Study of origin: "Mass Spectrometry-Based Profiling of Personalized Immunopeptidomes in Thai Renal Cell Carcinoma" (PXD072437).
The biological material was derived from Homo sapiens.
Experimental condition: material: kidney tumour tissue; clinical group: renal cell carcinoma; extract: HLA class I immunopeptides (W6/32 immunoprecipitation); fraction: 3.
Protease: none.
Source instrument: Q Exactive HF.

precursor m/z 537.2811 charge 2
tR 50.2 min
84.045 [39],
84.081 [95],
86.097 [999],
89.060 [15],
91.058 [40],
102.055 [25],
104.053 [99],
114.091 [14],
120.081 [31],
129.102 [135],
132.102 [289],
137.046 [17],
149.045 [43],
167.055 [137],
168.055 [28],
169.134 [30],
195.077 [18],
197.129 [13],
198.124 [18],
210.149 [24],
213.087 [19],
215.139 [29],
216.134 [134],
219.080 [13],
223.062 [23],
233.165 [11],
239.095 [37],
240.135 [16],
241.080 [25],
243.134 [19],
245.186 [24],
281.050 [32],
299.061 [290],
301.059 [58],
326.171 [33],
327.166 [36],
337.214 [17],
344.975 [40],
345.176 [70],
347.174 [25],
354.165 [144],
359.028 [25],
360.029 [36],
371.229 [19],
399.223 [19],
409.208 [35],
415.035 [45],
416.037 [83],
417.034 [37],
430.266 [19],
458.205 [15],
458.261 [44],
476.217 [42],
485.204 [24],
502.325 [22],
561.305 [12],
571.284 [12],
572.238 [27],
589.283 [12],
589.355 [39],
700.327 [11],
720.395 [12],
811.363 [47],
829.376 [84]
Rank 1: [Gln->pyro-Glu]-QELMSKEIL
Confidence: 99%
Mods: cyclisation to pyroglutamate on the N-terminus
Molecular formula: C47H80N10O16S
Precursor mass error: +0.2 ppm
Backbone bonds with an ion: 7 of 8
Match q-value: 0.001
Neutral mass: 1072.548 Da
Residues the ladder does not order: Q1-E2
Peak assignments: 84.045 -> a1, 84.081 -> immonium K-NH3, 86.097 -> immonium L/I, 102.055 -> immonium E, 104.053 -> immonium M, 114.091 -> y1-H2O, 132.102 -> y1, 198.124 -> internal SK-H2O, 213.087 -> a2, 215.139 -> internal EL-CO, 216.134 -> internal SK, 219.080 -> internal MS, 241.080 -> b2, 243.134 -> internal EL, 245.186 -> y2, 326.171 -> a3, 327.166 -> internal SKE-H2O, 345.176 -> internal SKE, 347.174 -> internal MSK, 354.165 -> b3, 371.229 -> internal KEI, 458.261 -> internal SKEI, 476.217 -> internal MSKE, 485.204 -> b4, 502.325 -> y4, 572.238 -> b5, 589.355 -> y5, 700.327 -> b6, 720.395 -> y6, 811.363 -> b7-H2O, 829.376 -> b7